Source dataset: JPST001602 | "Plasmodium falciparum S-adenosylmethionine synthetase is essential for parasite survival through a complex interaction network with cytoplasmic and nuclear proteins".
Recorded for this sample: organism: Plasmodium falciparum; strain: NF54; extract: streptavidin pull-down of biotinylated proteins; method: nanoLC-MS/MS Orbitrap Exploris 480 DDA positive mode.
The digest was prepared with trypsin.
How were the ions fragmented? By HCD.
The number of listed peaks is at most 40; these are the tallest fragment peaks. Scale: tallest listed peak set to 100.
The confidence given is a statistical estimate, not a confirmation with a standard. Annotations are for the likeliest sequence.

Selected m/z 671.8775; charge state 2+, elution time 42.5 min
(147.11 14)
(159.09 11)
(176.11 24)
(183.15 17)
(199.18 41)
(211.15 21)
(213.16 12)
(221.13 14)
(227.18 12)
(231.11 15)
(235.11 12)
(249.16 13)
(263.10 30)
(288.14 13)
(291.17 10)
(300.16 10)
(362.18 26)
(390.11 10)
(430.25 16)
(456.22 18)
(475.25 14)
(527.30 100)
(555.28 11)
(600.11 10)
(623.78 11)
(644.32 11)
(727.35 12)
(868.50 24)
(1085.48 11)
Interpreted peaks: 147.11 y1 | 159.09 W immonium | 199.18 internal IL-CO | 213.16 internal VI | 227.18 internal IL | 235.11 a2 | 263.10 b2 | 362.18 b3 | 430.25 y3 | 475.25 b4 | 527.30 y4 | 868.50 y7
Rank 1: FDVILIDPPWK, probability 99%
Chemical formula: C67H99N13O16
Precursor mass error: +5.3 ppm
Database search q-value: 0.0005